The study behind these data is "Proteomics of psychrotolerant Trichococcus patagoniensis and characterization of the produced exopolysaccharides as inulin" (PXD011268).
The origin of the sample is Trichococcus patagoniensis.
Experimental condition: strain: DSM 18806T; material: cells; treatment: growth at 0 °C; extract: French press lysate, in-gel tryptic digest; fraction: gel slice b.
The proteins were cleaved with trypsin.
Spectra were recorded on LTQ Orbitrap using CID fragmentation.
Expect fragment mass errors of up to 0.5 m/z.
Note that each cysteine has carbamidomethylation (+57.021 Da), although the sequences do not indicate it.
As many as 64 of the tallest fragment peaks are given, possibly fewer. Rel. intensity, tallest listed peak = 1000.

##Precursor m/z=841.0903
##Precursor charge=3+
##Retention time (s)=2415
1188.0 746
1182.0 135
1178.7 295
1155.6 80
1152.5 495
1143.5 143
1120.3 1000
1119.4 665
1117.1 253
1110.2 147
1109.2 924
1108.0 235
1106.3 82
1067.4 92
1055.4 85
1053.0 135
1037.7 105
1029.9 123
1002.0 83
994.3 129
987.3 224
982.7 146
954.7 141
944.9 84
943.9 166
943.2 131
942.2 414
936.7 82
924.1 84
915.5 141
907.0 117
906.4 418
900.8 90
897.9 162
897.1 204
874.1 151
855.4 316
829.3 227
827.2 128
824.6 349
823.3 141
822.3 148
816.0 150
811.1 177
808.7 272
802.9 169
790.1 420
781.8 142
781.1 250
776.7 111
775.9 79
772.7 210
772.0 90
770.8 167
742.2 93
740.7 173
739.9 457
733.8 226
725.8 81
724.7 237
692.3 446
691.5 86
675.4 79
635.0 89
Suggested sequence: GFIRAETVSYNDLLSYGSMQAAK
Assignment confidence: 99%
Elemental formula: C111H173N29O36S
Calculated monoisotopic mass: 2520.2319 Da
Mass error: +6.8 ppm
Share of listed intensity explained: 31%
Bonds covered: 12 of 22
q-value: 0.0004
From protein: Ribosome-binding ATPase YchF (ychF, A0A2T5IIE0)
Residues: 318-340
Order taken from the database: G1-T7, Y10-L13, S18-M19
Ions assigned:
692.3	y7
855.4	y8
942.2	y9
1055.4	y10
781.1	y14++
824.6	y15++
874.1	y16++
733.8	b13++
943.9	b17++
1053.0	b19++
1117.1	b20++
1152.5	b21++
1188.0	b22++
675.4	y7-NH3
915.5	b16++ or y17-H2O++
943.2	y9 isotope